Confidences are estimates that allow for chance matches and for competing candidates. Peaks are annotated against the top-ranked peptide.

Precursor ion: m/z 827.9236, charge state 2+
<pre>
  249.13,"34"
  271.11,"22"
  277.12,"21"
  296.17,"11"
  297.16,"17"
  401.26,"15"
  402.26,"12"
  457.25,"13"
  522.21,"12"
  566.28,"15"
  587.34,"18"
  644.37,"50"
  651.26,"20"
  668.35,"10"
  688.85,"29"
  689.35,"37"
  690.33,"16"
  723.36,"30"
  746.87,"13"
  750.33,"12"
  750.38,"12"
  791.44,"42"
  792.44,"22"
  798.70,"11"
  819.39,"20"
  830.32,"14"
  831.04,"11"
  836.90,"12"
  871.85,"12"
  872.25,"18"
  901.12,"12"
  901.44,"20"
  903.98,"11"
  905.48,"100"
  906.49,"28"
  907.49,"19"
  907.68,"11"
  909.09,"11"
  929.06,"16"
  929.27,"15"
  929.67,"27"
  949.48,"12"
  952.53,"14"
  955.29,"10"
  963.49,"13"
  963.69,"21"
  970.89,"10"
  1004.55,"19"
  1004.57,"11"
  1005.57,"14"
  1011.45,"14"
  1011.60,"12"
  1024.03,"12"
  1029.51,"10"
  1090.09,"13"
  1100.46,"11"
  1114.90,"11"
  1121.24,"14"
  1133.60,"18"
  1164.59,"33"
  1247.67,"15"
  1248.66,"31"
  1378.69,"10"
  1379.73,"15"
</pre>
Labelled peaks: y3 +LIR (401.26), y4 +W (587.34), y5 +G (644.37), y6 +F (791.44), y7 +N (905.48), y8 +V (1004.55), y9 +E (1133.60), y10 +N (1247.67), y11 +M (1378.69), b2 +YI (277.12), b4 +MN (522.21), b5 +E (651.26), b6 +V (750.38), b8 +NF (1011.45), y2-NH3 (271.11), a2 (249.13), y6 iso1 (792.44), y7 iso1 (906.49)
Putative peptide: YIMNEVNFGWLIR
How sure: 99%
Modified residues: none; Elemental formula: C78H115N19O19S; Calculated monoisotopic mass: 1653.8337 Da; Backbone bonds with an ion: 9 of 12; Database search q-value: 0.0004; Observed mass: 1653.833 Da

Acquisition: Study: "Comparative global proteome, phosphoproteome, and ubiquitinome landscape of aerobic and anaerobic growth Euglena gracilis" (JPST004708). The sample under study is from Euglena gracilis. Recorded for this sample: strain: NIES-48; material: cells; treatment: aerobic; medium: nitrogen-free modified Cramer-Myers medium pH 3.5; extract: K-epsilon-GG ubiquitin remnant peptide enrichment; method: timsTOF HT, 60 min gradient, DDA. Proteins were cut into peptides with trypsin. Fragment tolerance: 0.5 m/z.